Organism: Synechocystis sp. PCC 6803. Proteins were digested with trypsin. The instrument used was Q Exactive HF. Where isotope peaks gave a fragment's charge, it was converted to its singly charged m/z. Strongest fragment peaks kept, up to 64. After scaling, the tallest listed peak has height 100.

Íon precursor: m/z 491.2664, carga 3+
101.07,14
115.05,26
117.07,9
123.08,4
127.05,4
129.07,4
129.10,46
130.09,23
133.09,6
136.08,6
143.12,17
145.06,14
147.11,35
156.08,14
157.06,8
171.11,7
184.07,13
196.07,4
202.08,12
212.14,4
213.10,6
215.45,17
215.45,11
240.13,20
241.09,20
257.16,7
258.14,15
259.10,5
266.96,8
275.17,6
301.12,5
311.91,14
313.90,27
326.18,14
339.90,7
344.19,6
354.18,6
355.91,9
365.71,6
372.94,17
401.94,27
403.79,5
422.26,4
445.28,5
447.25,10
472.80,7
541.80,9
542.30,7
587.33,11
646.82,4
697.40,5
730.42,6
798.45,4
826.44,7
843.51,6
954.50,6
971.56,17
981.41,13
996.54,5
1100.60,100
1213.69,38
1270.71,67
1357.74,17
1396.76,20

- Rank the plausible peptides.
  GGSGIEQLREGLQK (99%)

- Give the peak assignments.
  {"y1": 147.11, "y2": 275.17, "y4": 445.28, "y6": 730.42, "y6++": 365.71, "y7": 843.51, "y7++": 422.26, "y8": 971.56, "y9": 1100.60, "y10": 1213.69, "y11": 1270.71, "y12": 1357.74, "b2": 115.05, "b3": 202.08, "b4": 259.10, "y1-H2O": 129.10, "y1-NH3": 130.09, "y2-H2O": 257.16, "y2-NH3": 258.14, "y9-H2O++": 541.80, "y9-NH3++": 542.30, "y13-H2O": 1396.76, "b3-H2O": 184.07, "b4-H2O": 241.09, "b5-H2O": 354.18, "GS-CO internal": 117.07, "GS-H2O internal": 127.05, "GI-CO internal": 143.12, "GS internal": 145.06, "GI internal": 171.11, "imm(Q)": 101.07}

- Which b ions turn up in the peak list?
  b2, b3 and b4.

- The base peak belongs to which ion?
  m/z 1100.60 corresponds to y9, i.e. the last 9 residues (EQLREGLQK), charge 1+.

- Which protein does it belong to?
  Small ribosomal subunit protein uS3 (rpsC, P73314), residues 80 to 93.